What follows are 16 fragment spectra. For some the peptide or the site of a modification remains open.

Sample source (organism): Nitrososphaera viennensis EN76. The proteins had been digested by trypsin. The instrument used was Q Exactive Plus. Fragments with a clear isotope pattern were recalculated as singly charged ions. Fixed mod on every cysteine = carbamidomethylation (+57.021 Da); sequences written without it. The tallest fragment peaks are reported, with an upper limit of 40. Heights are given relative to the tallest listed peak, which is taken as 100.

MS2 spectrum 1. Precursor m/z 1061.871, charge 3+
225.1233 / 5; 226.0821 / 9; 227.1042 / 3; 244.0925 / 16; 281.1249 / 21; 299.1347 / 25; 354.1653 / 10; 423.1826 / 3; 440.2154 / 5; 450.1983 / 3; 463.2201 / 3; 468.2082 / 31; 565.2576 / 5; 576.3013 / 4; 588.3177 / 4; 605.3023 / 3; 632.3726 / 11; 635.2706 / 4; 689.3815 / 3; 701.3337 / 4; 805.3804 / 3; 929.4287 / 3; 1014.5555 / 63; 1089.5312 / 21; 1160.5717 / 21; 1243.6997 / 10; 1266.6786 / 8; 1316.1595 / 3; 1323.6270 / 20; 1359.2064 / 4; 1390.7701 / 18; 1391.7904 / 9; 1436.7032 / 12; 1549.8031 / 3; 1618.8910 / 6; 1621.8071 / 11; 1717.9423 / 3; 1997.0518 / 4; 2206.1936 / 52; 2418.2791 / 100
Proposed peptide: (-17.03)-QLENPSNPDPIFMVEVFTKPGLDTEKVR
Estimated probability: 90%
Monoisotopic mass: 3182.5958 Da | Intensity explained: 74% | Taxon: Nitrososphaera viennensis
Identified fragments: 2418.2791 [y21] | 1014.5555 [y9] | 2206.1936 [y19] | 468.2082 [b4] | 299.1347 [int. NPS] | 281.1249 [int. NPS-H2O] | 1390.7701 [y12] | 244.0925 [int. EN] | 632.3726 [y5] | 354.1653 [b3] | 1243.6997 [y11] | 226.0821 [int. EN-H2O] | 1618.8910 [y14] | 565.2576 [b5] | 225.1233 [b2] | 440.2154 [a4] | 701.3337 [int. PDPIFM] | 635.2706 [b6-NH3] | 588.3177 [int. PIFMV] | 1717.9423 [y15] | 450.1983 [b4-H2O]

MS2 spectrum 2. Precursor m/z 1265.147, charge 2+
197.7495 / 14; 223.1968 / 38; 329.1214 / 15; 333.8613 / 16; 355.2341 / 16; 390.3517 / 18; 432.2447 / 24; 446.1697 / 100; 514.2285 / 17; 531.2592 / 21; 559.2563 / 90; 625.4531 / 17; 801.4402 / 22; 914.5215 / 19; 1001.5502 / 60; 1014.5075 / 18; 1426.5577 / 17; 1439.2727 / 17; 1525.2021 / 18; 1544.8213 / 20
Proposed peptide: CDLGIIANQSEDIVSLLQGAGLDK
Estimated probability: 90%
Monoisotopic mass: 2528.2792 Da | Intensity explained: 64% | Taxon: Nitrososphaera viennensis
Identified fragments: 446.1697 [b4] | 559.2563 [b5] | 1001.5502 [y10] | 432.2447 [y4] | 801.4402 [y8] | 531.2592 [a5] | 1544.8213 [y15] | 914.5215 [y9] | 355.2341 [int. LLQ]

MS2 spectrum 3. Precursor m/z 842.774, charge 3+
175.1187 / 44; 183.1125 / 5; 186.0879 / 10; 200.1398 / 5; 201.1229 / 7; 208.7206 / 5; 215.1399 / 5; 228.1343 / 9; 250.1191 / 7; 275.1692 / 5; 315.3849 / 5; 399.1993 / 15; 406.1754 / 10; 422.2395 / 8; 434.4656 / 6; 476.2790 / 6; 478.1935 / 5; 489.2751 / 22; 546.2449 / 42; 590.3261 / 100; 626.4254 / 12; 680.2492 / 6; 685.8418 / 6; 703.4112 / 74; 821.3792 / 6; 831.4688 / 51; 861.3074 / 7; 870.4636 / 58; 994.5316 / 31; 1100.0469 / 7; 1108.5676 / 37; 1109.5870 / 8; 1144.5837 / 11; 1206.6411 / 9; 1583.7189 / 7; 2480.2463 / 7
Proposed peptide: VAKLTIDGQTYDINYQITGGSLR
Estimated probability: 90%
Monoisotopic mass: 2525.3126 Da | Intensity explained: 64% | Taxon: Nitrososphaera viennensis
Identified fragments: 590.3261 [y6] | 703.4112 [y7] | 831.4688 [y8] | 175.1187 [y1] | 1108.5676 [y10] | 994.5316 [y9] | 489.2751 [y5] | 626.4254 [b6] | 186.0879 [int. GQ] | 406.1754 [int. NYQ] | 228.1343 [int. IN] | 201.1229 [int. SL] | 183.1125 [int. SL-H2O] | 200.1398 [int. AK] | 215.1399 [int. LT]

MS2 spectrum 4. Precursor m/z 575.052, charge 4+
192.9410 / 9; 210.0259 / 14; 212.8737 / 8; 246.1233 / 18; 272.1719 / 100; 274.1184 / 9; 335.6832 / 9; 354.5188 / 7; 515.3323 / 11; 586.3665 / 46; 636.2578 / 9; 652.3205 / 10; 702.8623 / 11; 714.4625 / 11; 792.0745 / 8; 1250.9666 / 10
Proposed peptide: KGVTHEQLGMQMNEKANLLR
Estimated probability: 60%
Identified fragments: 586.3665 [y5] | 714.4625 [y6] | 702.8623 [y12^2+] | 515.3323 [y4]

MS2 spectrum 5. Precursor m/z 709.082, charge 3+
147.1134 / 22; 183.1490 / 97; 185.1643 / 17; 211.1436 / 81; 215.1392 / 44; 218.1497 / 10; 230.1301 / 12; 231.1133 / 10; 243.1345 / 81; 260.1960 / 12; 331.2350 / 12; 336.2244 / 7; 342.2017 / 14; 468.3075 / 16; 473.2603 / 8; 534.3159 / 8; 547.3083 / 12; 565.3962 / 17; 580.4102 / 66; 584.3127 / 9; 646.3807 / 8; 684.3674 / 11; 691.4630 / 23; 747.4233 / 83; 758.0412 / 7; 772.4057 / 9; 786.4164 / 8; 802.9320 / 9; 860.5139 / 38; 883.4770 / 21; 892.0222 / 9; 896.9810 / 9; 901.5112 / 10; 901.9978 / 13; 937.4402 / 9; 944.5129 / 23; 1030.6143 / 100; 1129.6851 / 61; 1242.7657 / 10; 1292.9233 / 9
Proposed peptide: LPIMEGNKIVGIITVTDLAK
Estimated probability: 99%
Monoisotopic mass: 2124.2228 Da | Intensity explained: 60% | Taxon: Nitrososphaera viennensis
Identified fragments: 1030.6143 [y10] | 183.1490 [a2] | 747.4233 [y7] | 211.1436 [b2] | 1129.6851 [y11] | 215.1392 [int. IT] | 860.5139 [y8] | 147.1134 [y1] | 883.4770 [b8] | 547.3083 [y5] | 331.2350 [y3] | 218.1497 [y2] | 901.5112 [y17^2+] | 1242.7657 [y12] | 584.3127 [b5] | 646.3807 [y6]

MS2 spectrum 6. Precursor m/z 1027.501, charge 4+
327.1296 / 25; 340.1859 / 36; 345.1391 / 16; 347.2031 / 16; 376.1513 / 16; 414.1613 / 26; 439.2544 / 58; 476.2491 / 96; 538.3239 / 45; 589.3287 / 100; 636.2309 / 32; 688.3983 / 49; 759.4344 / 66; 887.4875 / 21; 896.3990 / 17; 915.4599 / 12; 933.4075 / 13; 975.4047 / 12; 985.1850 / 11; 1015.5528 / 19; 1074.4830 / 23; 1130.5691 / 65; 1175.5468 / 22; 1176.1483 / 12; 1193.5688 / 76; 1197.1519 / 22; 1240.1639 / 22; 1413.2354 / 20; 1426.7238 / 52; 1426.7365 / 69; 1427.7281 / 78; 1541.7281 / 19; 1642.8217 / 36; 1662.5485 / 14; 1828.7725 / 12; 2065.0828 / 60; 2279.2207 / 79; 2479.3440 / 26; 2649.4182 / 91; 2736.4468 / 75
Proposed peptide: FMPGTFTNPSLPDYMEPEIVVVTDPQADQQAVIEATR
Estimated probability: 90%
Monoisotopic mass: 4105.9653 Da | Intensity explained: 65% | Taxon: Nitrososphaera viennensis
Identified fragments: 589.3287 [y5] | 476.2491 [y4] | 2279.2207 [y21] | 1427.7281 [y13 isotope] | 1193.5688 [b11] | 759.4344 [y7] | 1130.5691 [y10] | 439.2544 [int. PEIV] | 1426.7238 [y13] | 688.3983 [y6] | 538.3239 [int. PEIVV] | 1642.8217 [y15] | 340.1859 [int. PEI] | 636.2309 [int. PDYME] | 1175.5468 [b11-H2O] | 887.4875 [y8] | 1541.7281 [y14] | 1015.5528 [y9] | 896.3990 [b8] | 376.1513 [int. PDY] | 347.2031 [y3] | 1828.7725 [b16]

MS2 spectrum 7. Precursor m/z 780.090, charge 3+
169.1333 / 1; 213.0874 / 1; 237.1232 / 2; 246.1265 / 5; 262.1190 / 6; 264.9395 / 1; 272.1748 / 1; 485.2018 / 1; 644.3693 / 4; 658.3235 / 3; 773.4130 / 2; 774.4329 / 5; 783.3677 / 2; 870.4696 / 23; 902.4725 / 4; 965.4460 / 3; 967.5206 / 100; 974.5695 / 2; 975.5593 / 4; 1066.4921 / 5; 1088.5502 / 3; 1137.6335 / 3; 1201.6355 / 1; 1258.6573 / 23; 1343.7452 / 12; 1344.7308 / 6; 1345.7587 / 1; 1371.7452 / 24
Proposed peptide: YTGPVRVEWIGIPPEAERGVL
Estimated probability: 90%
Monoisotopic mass: 2337.2481 Da | Intensity explained: 81% | Taxon: Nitrososphaera viennensis
Identified fragments: 967.5206 [y9] | 1371.7452 [b12] | 1258.6573 [b11] | 870.4696 [y8] | 1343.7452 [a12] | 902.4725 [b8] | 644.3693 [y6] | 1088.5502 [b9] | 1137.6335 [y11] | 237.1232 [a2] | 773.4130 [y7] | 1201.6355 [b10]

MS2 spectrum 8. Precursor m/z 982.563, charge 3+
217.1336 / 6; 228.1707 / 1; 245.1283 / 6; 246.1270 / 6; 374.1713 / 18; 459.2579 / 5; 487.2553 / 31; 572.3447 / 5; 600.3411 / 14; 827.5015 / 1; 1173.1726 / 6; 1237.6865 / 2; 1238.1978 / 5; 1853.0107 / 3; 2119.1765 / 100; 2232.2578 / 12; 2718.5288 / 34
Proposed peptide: KVPFEIIPGITSAIAGPAYAGIPLTHRR
Estimated probability: 60%
Identified fragments: 2119.1765 [y21] | 2718.5288 [y26] | 487.2553 [int. PFEI] | 374.1713 [int. PFE] | 600.3411 [int. PFEII] | 2232.2578 [y22] | 217.1336 [int. PF-CO] | 245.1283 [int. PF] | 1173.1726 [y23^2+] | 1237.6865 [y24^2+] | 827.5015 [b7] | 228.1707 [b2]

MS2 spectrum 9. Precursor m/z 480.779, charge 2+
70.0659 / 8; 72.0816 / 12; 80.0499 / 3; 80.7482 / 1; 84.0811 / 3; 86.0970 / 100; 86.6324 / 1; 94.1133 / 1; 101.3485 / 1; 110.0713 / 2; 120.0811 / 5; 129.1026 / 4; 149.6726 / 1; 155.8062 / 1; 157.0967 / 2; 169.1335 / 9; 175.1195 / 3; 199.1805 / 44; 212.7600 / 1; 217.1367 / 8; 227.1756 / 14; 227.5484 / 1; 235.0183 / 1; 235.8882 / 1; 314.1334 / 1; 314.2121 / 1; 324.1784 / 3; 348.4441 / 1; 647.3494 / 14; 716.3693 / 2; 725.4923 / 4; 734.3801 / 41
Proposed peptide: IISPEFVR
Estimated probability: 80%
Identified fragments: 86.0970 [imm(L/I)] | 199.1805 [a2] | 734.3801 [y6] | 647.3494 [y5] | 227.1756 [b2] | 72.0816 [imm(V)] | 70.0659 [imm(P)] | 120.0811 [imm(F)] | 175.1195 [y1] | 324.1784 [y5^2+] | 716.3693 [y6-H2O] | 314.2121 [b3] | 314.1334 [int. SPE]

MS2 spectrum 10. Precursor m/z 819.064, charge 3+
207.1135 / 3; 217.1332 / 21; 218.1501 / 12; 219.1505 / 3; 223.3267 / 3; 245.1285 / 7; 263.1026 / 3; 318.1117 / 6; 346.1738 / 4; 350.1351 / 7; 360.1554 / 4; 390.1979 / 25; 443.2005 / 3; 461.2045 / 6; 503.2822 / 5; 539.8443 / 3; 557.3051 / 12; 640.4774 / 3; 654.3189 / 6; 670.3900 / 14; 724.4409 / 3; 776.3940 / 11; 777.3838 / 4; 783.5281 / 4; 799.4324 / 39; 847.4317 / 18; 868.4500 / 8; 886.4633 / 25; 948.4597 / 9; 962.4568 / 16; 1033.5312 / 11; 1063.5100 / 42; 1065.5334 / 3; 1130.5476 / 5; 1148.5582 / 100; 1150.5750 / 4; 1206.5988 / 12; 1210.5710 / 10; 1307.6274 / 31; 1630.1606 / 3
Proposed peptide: VRVSDIESFDPFTDACLLGDAK
Estimated probability: 99%
Monoisotopic mass: 2454.1737 Da | Intensity explained: 87% | Taxon: Nitrososphaera viennensis
Identified fragments: 1148.5582 [b10] | 1063.5100 [y10] | 799.4324 [b7] | 1307.6274 [y12] | 886.4633 [b8] | 390.1979 [y4] | 217.1332 [int. PF-CO] | 847.4317 [y8] | 962.4568 [y9] | 670.3900 [b6] | 218.1501 [y2] | 557.3051 [b5] | 1033.5312 [b9] | 776.3940 [y7] | 1210.5710 [y11] | 868.4500 [b8-H2O] | 245.1285 [int. PF] | 350.1351 [int. SFD] | 461.2045 [int. DPFT] | 654.3189 [y12^2+] | 1130.5476 [b10-H2O] | 503.2822 [y5] | 360.1554 [int. FDP] | 346.1738 [int. PFT] | 263.1026 [int. FD]

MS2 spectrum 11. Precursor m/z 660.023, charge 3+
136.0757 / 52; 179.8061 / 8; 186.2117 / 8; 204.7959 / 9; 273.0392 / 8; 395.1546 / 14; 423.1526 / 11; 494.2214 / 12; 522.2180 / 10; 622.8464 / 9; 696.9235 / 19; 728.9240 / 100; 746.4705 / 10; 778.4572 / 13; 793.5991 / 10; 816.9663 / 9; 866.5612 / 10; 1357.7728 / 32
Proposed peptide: GSDYVVLVAGVGRKPGM(+15.99)TR
Estimated probability: 60%
Identified fragments: 728.9240 [y14^2+] | 136.0757 [imm(Y)] | 1357.7728 [y13] | 696.9235 [y14-CH4SO^2+] | 395.1546 [a4] | 778.4572 [y15^2+] | 494.2214 [a5] | 423.1526 [b4] | 522.2180 [b5] | 622.8464 [y12^2+]

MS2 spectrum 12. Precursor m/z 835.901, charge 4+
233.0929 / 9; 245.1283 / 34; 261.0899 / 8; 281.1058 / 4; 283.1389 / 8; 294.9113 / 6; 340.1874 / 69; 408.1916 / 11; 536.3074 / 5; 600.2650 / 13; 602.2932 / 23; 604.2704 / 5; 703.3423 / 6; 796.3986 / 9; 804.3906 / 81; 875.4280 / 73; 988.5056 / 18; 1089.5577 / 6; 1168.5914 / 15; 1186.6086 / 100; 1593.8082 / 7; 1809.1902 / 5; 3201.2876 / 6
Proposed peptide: EMPLEPVFNSPGQYSAPFYPTIATTYTYR
Estimated probability: 90%
Monoisotopic mass: 3339.5798 Da | Intensity explained: 96% | Taxon: Nitrososphaera viennensis
Identified fragments: 1186.6086 [y10] | 804.3906 [y6] | 875.4280 [y7] | 340.1874 [int. PLE] | 245.1283 [int. PF] | 602.2932 [y4] | 988.5056 [y8] | 1168.5914 [y10-H2O] | 600.2650 [b5] | 408.1916 [int. PFY] | 233.0929 [a2] | 796.3986 [b7] | 283.1389 [int. PGQ] | 261.0899 [b2] | 1593.8082 [y13] | 703.3423 [y5] | 1089.5577 [y9] | 604.2704 [int. PGQYSA] | 536.3074 [int. PLEPV]

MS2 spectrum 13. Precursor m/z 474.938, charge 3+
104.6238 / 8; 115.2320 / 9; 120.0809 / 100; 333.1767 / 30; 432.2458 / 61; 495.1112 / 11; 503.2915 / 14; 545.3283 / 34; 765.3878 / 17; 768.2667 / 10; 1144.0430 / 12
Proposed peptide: KFNIFDILVGEK
Estimated probability: 90%
Monoisotopic mass: 1421.7919 Da | Intensity explained: 84% | Taxon: Nitrososphaera viennensis
Identified fragments: 120.0809 [imm(F)] | 432.2458 [y4] | 545.3283 [y5] | 333.1767 [y3] | 765.3878 [b6] | 503.2915 [b4]

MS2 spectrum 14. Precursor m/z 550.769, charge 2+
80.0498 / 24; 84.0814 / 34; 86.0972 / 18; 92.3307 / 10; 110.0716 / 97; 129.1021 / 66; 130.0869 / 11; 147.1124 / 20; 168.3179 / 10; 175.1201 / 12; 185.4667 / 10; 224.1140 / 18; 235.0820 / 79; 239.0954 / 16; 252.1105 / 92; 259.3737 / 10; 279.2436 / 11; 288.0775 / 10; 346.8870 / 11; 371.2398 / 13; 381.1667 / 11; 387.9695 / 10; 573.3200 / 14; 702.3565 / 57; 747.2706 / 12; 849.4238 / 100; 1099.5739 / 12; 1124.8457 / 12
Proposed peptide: NHFEAMVPR
Estimated probability: 99%
Monoisotopic mass: 1099.5233 Da | Intensity explained: 62% | Taxon: Nitrososphaera viennensis
Identified fragments: 849.4238 [y7] | 110.0716 [imm(H)] | 252.1105 [b2] | 235.0820 [b2-NH3] | 702.3565 [y6] | 224.1140 [a2] | 573.3200 [y5] | 371.2398 [y3] | 175.1201 [y1] | 381.1667 [b3-H2O]

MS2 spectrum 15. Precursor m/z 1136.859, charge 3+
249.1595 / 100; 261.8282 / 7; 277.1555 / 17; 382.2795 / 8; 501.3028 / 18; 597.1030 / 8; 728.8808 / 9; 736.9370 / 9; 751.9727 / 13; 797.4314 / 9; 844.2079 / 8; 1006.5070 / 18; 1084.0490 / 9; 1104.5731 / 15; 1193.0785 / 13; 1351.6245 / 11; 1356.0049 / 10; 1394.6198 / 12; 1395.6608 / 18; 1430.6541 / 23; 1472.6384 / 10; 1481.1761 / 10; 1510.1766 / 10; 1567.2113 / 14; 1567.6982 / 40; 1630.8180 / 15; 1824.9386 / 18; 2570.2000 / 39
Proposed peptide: YLDGTASMWCNVWGHGQNEVVEAMREQLK
Estimated probability: 60%
Identified fragments: 249.1595 [a2] | 2570.2000 [y21] | 1824.9386 [y16] | 277.1555 [b2] | 1630.8180 [y14] | 1394.6198 [y23^2+]

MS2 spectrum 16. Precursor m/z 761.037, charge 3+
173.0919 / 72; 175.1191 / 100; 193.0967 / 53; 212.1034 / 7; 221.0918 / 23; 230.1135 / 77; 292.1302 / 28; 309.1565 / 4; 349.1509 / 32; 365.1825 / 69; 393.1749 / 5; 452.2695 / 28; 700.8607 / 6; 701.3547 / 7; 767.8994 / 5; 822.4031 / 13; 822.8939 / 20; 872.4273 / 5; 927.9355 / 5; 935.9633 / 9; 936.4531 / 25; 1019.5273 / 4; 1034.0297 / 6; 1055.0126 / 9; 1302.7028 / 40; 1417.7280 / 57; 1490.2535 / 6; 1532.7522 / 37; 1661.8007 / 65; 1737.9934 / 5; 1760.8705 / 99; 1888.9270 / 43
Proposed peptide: TAGYQVEDDAVNDTARFPRR
Estimated probability: 99%
Monoisotopic mass: 2280.0883 Da | Intensity explained: 96% | Taxon: Nitrososphaera viennensis
Identified fragments: 175.1191 [y1] | 1760.8705 [y15] | 230.1135 [b3] | 173.0919 [b2] | 365.1825 [a4] | 1661.8007 [y14] | 1417.7280 [y12] | 193.0967 [int. GY-CO] | 1888.9270 [y16] | 1302.7028 [y11] | 1532.7522 [y13] | 349.1509 [int. GYQ] | 292.1302 [int. YQ] | 452.2695 [y7^2+] | 936.4531 [y16-NH3^2+] | 221.0918 [int. GY] | 822.8939 [y14-NH3^2+] | 822.4031 [y14-H2O^2+] | 935.9633 [y16-H2O^2+] | 1055.0126 [y18^2+] | 212.1034 [b3-H2O] | 700.8607 [y12-NH3^2+] | 393.1749 [b4] | 872.4273 [y15-NH3^2+]